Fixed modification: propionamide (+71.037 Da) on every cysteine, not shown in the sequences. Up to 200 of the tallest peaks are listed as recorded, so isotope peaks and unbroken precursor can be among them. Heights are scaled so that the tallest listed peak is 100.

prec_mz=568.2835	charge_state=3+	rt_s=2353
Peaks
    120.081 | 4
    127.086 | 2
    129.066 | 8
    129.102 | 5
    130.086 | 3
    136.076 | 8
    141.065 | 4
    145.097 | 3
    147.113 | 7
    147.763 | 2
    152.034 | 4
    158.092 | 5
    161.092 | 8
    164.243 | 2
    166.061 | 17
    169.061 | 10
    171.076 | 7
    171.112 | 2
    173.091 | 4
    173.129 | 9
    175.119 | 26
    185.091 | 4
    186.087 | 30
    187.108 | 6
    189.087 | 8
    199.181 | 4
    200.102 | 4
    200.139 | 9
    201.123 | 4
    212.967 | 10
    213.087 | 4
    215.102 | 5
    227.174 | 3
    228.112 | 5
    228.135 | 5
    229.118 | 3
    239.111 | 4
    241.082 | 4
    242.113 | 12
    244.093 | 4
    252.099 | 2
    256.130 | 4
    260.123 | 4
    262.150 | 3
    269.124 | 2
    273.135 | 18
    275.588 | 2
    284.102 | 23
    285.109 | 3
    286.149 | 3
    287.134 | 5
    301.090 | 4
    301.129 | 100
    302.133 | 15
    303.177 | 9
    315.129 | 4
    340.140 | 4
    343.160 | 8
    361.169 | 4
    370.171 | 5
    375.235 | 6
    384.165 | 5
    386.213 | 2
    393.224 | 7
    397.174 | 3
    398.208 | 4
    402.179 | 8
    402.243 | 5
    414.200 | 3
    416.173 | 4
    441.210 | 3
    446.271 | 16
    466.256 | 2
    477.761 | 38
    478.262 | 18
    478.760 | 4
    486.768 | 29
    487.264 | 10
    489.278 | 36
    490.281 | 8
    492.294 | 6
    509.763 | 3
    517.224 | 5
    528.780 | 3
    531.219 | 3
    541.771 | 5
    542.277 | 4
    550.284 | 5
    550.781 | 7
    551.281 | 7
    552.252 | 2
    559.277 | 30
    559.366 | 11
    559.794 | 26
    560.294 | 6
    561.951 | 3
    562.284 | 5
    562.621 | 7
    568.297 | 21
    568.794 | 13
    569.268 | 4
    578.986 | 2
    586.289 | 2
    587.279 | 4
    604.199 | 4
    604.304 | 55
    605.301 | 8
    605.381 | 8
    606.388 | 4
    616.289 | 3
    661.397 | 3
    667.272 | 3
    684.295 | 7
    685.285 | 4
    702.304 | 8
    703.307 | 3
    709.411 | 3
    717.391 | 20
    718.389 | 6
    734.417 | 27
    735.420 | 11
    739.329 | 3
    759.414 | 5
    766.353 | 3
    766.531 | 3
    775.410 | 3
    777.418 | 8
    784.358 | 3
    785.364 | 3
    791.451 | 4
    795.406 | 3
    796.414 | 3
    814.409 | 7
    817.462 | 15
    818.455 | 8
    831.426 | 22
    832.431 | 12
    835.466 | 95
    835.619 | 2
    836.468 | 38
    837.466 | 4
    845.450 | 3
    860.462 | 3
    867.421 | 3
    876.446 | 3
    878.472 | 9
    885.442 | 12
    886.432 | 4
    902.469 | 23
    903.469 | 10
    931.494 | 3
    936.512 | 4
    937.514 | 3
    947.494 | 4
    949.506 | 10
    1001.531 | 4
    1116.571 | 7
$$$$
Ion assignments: y1 +R (175.119), y2 +Q (303.177), y3 +V (402.243), y4 +S (489.278), y5 +D (604.304), y6 +L (717.391), y7 +N (831.426), y8 +A (902.469), y9 +V (1001.531), y10 +D (1116.571), b2 +GQ (186.087), b3 +T (287.134), b6 +TAQ (587.279), b7 +D (702.304), y2-NH3 (286.149), y5-H2O (586.289), y7-NH3 (814.409), y8-NH3 (885.442), b2-NH3 (169.061), b3-H2O (269.124), b4-H2O (370.171), b5-H2O (441.210), b7-H2O (684.295), b7-NH3 (685.285), b8-NH3 (784.358), a2 (158.092), precursor-H2O^3+ (562.284), int. DSV (302.133), int. AQD (315.129), int. QDV (343.160), int. AQDV (414.200), y4 M+1 (490.281), precursor-H2O^3+ M+1 (562.621), b7 M+1 (703.307), y6 M+1 (718.389), b8-NH3 M+1 (785.364), y7 M+1 (832.431), y8 M+1 (903.469)
Candidate peptides:
1. GQTTAQDVANLDSVQR	very high
Elemental formula: C68H115N23O28 | Precursor error: +0.3 ppm | Precursor neutral mass: 1701.829 Da
Likely co-fragmented peptide: YHTEIVFAR [z=2] - b2 (301.129), y3 (393.224), b3 (402.179), y4 (492.294), b4 (531.219), y6 (734.417), y7 (835.466)

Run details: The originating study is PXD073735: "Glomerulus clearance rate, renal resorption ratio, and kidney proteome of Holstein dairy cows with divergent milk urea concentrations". Organism(s): Bos taurus. Sample details: strain: German Holstein; material: kidney cortex and medulla; medium: total mixed ration, 15% crude protein. The peptides come from proteins digested with trypsin. Data acquired on Q Exactive HF.